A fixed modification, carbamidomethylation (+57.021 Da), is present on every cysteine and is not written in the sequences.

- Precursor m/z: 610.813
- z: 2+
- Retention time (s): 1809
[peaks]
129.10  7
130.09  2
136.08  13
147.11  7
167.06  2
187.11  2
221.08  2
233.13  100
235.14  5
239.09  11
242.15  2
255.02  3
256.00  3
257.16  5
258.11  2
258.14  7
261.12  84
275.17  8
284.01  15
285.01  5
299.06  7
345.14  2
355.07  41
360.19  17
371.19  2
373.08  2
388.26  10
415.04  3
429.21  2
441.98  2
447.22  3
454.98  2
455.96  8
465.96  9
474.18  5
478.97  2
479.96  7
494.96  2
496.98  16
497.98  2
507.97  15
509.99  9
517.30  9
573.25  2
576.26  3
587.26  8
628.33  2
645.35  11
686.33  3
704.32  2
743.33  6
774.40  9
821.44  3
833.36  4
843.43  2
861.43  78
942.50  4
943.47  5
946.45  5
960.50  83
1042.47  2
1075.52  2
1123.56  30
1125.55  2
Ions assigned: 147.11 [y1 +K] | 275.17 [y2 +Q] | 388.26 [y3 +L] | 517.30 [y4 +E] | 645.35 [y5 +Q] | 774.40 [y6 +E] | 861.43 [y7 +S] | 960.50 [y8 +V] | 1123.56 [y9 +Y] | 261.12 [b2 +PY] | 360.19 [b3 +V] | 447.22 [b4 +S] | 576.26 [b5 +E] | 704.32 [b6 +Q] | 833.36 [b7 +E] | 946.45 [b8 +L] | 129.10 [y1-H2O] | 130.09 [y1-NH3] | 257.16 [y2-H2O] | 258.14 [y2-NH3] | 628.33 [y5-NH3] | 843.43 [y7-H2O] | 943.47 [y8-NH3] | 429.21 [b4-H2O] | 233.13 [a2] | 187.11 [int(VS)] | 242.15 [int(LQ)] | 258.11 [int(EQ)] | 345.14 [int(SEQ)] | 371.19 [int(QEL)] | 474.18 [int(SEQE)] | 136.08 [immonium Y]
Sequences that fit: {"PYVSEQELQK": "99%"}
PTMs: none; Share of listed intensity explained: 72%; Precursor neutral mass: 1219.611 Da; Order not fixed by the main ion series: none

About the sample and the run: The sample derives from Homo sapiens. Fragmentation = HCD.